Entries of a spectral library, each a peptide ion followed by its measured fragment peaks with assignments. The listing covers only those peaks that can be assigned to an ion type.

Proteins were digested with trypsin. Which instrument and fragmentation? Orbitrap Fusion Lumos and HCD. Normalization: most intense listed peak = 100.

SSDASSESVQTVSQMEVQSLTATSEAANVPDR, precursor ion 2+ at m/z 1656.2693
175.119(17) "y1"
387.199(100) "y3"
486.267(16) "y4"
600.310(17) "y5"
671.346(16) "y6"
742.386(14) "y7"
958.461(19) "y9"
978.401(11) "b10"
1059.506(31) "y10"
1130.541(24) "y11"
1160.508(30) "b12-H2O"
1178.518(32) "b12"
1231.592(35) "y12"
1431.710(21) "y14"
1524.650(13) "b15"
1559.769(29) "y15"
1647.249(30) "prec-H2O++"
1653.682(13) "b16"
1752.766(15) "b17"
1787.883(13) "y17"
1880.825(13) "b18"
2134.001(20) "y20"
Estimated confidence: 99%

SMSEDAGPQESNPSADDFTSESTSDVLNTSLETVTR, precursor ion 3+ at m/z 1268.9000
120.081(16) "imm. F"
175.119(24) "y1"
199.071(10) "internal-SE-H2O"
217.082(13) "internal-SE"
226.119(23) "internal-PQ"
276.167(24) "y2"
332.109(11) "internal-SED"
355.162(16) "internal-PQE"
371.157(14) "internal-PSAD"
375.235(12) "y3"
412.183(11) "internal-GPQE"
476.284(36) "y4"
486.184(22) "internal-PSADD"
556.238(13) "internal-PQESN"
603.207(8) "b6-H2O"
605.328(24) "y5"
678.241(8) "b7"
718.411(18) "y6"
805.443(45) "y7"
903.352(8) "b9"
906.491(43) "y8"
1003.512(20) "y9-NH3"
1020.534(99) "y9"
1032.397(11) "b10"
1133.619(100) "y10"
1232.688(32) "y11"
1233.468(11) "b12"
1347.714(27) "y12"
1434.748(40) "y13"
1535.799(19) "y14"
1622.824(30) "y15"
1838.901(10) "y17"
Estimated confidence: 99%